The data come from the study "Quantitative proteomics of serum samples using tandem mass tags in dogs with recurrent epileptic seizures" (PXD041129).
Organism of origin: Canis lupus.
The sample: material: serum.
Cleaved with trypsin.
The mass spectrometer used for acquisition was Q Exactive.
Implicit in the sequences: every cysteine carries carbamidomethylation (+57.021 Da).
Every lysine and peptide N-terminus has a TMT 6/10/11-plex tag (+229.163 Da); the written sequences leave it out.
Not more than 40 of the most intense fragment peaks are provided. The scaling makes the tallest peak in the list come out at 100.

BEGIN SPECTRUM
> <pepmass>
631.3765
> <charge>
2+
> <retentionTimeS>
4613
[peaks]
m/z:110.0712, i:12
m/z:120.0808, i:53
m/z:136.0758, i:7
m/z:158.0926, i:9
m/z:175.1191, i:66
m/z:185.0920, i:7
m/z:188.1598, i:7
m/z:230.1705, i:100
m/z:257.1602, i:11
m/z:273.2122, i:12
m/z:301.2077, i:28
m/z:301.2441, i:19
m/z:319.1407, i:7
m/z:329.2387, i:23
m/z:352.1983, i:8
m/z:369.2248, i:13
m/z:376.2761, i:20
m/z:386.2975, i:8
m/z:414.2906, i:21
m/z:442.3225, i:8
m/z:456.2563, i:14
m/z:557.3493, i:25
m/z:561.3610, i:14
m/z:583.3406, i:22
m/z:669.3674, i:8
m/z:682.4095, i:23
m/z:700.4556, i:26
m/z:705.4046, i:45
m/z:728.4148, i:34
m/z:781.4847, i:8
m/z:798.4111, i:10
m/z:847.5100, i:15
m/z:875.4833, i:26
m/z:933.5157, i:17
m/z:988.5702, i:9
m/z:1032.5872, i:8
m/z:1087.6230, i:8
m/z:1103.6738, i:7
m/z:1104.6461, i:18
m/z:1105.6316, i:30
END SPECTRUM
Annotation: 120.0808 = immonium F, 158.0926 = y1-NH3, 175.1191 = y1, 230.1705 = tag ion, 257.1602 = y2-NH3, 301.2441 = a1, 319.1407 = int(GNF), 329.2387 = b1, 442.3225 = b2, 557.3493 = b3, 705.4046 = y6, 728.4148 = b5, 875.4833 = b6, 933.5157 = y8, 988.5702 = b7
Leading candidate: VLDGNFIVR, 0.99
Chemical formula: C55[13C]4H97N14[15N]O15
Matched intensity: 56%
Bonds covered: 7 of 8
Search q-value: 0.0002
Source protein: Inter-alpha-trypsin inhibitor heavy chain 4 (ITIH4, A0A8C0M760)
Position in protein: 301-309
Protein's organism: Canis lupus
Residues the ladder does not order: G4-N5